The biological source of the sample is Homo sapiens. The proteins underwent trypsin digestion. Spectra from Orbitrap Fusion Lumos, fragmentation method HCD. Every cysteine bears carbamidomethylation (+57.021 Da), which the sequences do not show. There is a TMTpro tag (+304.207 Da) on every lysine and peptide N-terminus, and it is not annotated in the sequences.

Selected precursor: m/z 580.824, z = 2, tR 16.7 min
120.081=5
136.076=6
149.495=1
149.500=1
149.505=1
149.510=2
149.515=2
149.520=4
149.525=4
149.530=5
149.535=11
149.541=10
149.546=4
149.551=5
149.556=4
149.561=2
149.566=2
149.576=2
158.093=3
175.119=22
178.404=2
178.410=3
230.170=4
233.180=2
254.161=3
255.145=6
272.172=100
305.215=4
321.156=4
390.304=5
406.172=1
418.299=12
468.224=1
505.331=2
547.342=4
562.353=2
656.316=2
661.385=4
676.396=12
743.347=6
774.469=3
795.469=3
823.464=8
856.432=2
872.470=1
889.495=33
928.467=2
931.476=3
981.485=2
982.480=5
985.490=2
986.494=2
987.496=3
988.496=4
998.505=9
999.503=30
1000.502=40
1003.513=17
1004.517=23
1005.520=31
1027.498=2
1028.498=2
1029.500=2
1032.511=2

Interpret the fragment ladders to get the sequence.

Precursor record: m/z 580.824 | charge 2+ | neutral mass 1159.633 Da.

The y ladder begins at 19.018 (water plus a proton) and is read from the C-terminus:
y1 175.119: +156.101 = R
y 656.316: +481.197 = unidentified residues
y 743.347: +87.031 = S
From the last y ion to the intact peptide (MH+): 417.29 = L/I with the terminal +304.21

Stepping through the b ions from the N-terminus, beginning from a proton (1.007):
b1 418.299: +417.292 = L/I with the terminal +304.21
b2 505.331: +87.032 = S
b3 562.353: +57.022 = G
b4 676.396: +114.043 = N
b5 823.464: +147.068 = F
Delta (MH+ - H2O - last b): 319.17 = possibly R + Y

Given the precursor mass, the b ion at 823.464 and the y ion at 175.119 break bonds that are 163.06 apart: Y

The peptide in the match is ISGNFYR, at 1159.631 Da by calculation. The masses do not tell L from I, so that choice is not read from the ladders.

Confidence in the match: very high, 99%
Fragment annotation:
175.12	y1
656.32	y5
743.35	y6
418.30	b1
505.33	b2
562.35	b3
676.40	b4
823.46	b5
158.09	y1-NH3
321.16	y2-NH3
468.22	y3-NH3
390.30	a1
795.47	a5
120.08	immonium F
136.08	immonium Y
305.22	cleaved tag